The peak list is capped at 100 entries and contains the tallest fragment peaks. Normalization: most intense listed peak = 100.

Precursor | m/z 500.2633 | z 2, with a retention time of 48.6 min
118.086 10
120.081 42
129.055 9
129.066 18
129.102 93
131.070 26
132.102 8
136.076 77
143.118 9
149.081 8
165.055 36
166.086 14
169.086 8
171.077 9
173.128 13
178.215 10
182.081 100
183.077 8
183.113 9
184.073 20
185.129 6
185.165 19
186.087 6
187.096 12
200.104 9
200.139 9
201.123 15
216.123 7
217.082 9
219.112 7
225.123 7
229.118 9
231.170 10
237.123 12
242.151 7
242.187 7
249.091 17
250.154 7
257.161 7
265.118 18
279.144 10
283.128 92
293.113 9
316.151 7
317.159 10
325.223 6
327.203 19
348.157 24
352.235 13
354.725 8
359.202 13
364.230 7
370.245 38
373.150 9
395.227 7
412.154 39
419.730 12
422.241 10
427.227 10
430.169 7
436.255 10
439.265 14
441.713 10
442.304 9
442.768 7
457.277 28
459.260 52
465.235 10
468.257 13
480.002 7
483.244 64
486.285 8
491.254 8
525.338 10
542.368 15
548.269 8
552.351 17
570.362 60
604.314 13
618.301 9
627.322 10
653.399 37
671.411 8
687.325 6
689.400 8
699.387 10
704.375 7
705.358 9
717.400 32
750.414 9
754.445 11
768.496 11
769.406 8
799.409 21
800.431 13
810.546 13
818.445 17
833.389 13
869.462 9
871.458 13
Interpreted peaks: 182.081: y1, 283.128: y2, 136.076: Y immonium, 570.362: b6, 412.154: y3-H2O, 370.245: b4, 653.399: b7-CH4SO, 717.400: b7, 457.277: b5, 348.157: int SIM[+15.9949], 265.118: y2-H2O, 129.066: b2, 552.351: b6-H2O, 818.445: b8, 542.368: a6, 439.265: b5-H2O, 359.202: b7++, 352.235: b4-H2O, 800.431: b8-H2O, 871.458: y7, 754.445: b8-CH4SO, 427.227: y7-H2O++, 699.387: b7-H2O, 442.304: int KISI, 491.254: precursor-H2O++, 689.400: a7, 257.161: b3, 430.169: y3
Potential peptides:
* GAKISIM[+15.9949]TY | 0.99
PTMs: oxidation on M7
Formula: C44H74N10O14S
Calculated monoisotopic mass: 998.5107 Da
Explained intensity: 44%
Bond coverage: 7 of 8
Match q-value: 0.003
Source protein: DNA dC->dU-editing enzyme APOBEC-3G (APOBEC3G, Q9HC16)
Location: 332-340
Taxon: Homo sapiens
Observed mass: 998.512 Da
Order not shown by the fragments: G1-A2

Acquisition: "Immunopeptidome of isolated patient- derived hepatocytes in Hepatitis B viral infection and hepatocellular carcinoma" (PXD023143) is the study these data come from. The material is from Homo sapiens. The sample: extract: HLA-I bound peptides (immunoprecipitation). Protease treatment was omitted before the peptides were measured. Spectra were recorded on Orbitrap Fusion Lumos using HCD fragmentation.